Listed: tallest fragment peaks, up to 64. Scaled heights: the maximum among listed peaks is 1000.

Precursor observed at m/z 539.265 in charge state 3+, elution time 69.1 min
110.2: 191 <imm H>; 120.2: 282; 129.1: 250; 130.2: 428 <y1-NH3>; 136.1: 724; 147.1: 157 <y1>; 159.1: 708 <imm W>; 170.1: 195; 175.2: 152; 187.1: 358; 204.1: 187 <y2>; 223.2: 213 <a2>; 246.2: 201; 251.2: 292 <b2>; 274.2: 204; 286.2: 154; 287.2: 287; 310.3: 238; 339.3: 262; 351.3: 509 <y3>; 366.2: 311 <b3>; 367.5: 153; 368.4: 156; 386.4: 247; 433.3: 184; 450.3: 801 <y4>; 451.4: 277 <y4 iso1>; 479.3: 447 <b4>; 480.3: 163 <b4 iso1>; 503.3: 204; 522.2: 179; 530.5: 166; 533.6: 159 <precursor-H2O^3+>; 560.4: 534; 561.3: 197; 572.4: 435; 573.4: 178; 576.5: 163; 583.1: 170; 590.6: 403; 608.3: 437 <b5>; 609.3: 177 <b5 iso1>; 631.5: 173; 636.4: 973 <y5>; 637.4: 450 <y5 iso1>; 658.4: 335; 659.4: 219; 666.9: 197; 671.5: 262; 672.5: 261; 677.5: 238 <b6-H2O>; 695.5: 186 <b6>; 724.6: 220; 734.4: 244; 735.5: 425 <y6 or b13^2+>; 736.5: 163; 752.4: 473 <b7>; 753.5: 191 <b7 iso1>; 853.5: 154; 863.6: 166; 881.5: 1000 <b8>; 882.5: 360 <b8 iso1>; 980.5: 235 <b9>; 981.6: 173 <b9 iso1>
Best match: HLDLESGEVWVM[Oxidation]GK
Estimated probability: 95%
Modifications: oxidation on M12
Molecular formula: C71H110N18O23S
Calculated monoisotopic mass: 1614.7712 Da
Measured neutral mass: 1614.773 Da
Residues the ladder does not order: H1-L2

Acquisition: Enzymatic digestion was performed using trypsin. Instrument = Orbitrap Fusion; fragmentation = HCD. MS2 resolution: low (0.5 m/z tolerance).